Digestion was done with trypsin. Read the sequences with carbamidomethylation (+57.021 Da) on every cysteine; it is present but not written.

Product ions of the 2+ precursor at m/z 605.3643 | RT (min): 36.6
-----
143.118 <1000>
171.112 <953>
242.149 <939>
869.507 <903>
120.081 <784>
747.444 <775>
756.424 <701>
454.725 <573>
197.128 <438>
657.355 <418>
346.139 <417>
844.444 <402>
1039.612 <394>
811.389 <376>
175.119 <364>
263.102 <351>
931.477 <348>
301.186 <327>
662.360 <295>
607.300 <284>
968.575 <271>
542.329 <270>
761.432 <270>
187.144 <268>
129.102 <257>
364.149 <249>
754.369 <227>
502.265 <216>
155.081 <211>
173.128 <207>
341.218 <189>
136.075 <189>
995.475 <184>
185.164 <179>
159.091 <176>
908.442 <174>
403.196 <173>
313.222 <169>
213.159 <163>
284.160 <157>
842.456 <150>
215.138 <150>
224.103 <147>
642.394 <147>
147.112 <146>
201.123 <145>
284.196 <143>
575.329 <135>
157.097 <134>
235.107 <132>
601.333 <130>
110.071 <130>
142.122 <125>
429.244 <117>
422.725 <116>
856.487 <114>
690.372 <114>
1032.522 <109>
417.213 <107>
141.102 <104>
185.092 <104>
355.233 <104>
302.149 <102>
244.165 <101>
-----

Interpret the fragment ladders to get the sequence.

Given a precursor m/z of 605.3643 and a charge of 2+, the neutral mass equals 1208.714 Da.

The y-ion series, read from the C-terminus, with a start of 19.018 (water plus a proton):
y1 147.112: +128.094 = K
y2 244.165: +97.053 = P
y3 301.186: +57.021 = G
y4 429.244: +128.058 = Q
y5 542.329: +113.085 = L/I
y6 657.355: +115.026 = D
y7 756.424: +99.069 = V
y8 869.507: +113.083 = L/I
y9 968.575: +99.068 = V
y10 1039.612: +71.037 = A
From the last y ion to the intact peptide (MH+): 170.11 = perhaps A + V, or G + L/I (order unknown)

b series (read from the N-terminus; start 1.007, a proton):
b2 171.112: +170.105 = perhaps A + V, or G + L/I (order unknown)
b3 242.149: +71.037 = A
b4 341.218: +99.069 = V

What the steps support is (170.105 Da)AVLVDLQGPK; they leave the rest open. L stands for leucine or isoleucine, which have the same mass.

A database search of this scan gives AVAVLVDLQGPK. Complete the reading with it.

AV accounts for the 170.105 gap (calc. 170.106).
Total: 1208.713 Da calculated, 1208.714 Da from the precursor.

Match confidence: secure
Marked peaks:
147.112  y1
244.165  y2
301.186  y3
429.244  y4
542.329  y5
657.355  y6
756.424  y7
869.507  y8
968.575  y9
1039.612  y10
171.112  b2
242.149  b3
341.218  b4
129.102  y1-H2O
284.160  y3-NH3
143.118  a2
313.222  a4
284.196  internal AVL